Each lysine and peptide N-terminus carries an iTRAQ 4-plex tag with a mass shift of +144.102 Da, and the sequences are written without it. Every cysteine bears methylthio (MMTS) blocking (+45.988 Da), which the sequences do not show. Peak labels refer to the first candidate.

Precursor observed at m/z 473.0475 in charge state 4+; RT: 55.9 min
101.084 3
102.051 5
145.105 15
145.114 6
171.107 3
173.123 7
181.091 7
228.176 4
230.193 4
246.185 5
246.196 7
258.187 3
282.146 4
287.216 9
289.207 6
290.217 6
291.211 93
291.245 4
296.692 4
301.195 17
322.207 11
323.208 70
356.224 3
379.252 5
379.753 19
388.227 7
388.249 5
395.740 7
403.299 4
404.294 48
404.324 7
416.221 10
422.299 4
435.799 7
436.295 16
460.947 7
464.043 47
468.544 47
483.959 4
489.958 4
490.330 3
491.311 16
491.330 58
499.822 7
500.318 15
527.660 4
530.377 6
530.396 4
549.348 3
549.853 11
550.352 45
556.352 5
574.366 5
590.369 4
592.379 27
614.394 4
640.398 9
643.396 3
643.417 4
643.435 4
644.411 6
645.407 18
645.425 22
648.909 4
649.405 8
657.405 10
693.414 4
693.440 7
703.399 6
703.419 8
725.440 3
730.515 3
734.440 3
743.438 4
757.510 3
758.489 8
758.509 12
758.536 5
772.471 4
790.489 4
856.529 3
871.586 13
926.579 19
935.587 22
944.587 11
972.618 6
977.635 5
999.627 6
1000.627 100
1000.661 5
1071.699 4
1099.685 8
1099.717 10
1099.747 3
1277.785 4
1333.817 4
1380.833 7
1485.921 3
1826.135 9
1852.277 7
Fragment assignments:
1000.63	b6
291.21	y1
323.21	b3++
491.33	y3
404.29	y2
468.54	prec-H2O++++
550.35	b7++
592.38	y4
645.43	b3
379.75	b4++
436.30	b5++
871.59	b5
758.51	b4
640.40	b9-H2O++
649.41	b9++
1099.69	b7
388.23	int. KD
395.74	y6++
1380.83	b10-H2O
574.37	y4-H2O
590.37	b8-NH3++
772.47	y6-H2O
1071.70	a7
693.41	y5
790.49	y6
296.69	y4++
614.39	int. KDIL
743.44	b11++
530.40	b2
734.44	b11-H2O++
What it could be:
- IKDILEVPTTSLK - 99%
Elemental formula: C78[13C]9H153N18[15N]3O24; Error: -0.1 ppm; Intensity explained: 56%; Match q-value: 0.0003; From protein: Hexokinase-1 (HXK1, Q42525); Protein positions: 378-390; Observed mass: 1888.161 Da

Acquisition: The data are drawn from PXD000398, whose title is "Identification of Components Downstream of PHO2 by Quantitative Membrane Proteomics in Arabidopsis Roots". The origin of the sample is Arabidopsis thaliana. Sample details: material: root; fraction: SCX fraction 48. Peptides were produced with trypsin as the protease. The measurements were made on TripleTOF 5600.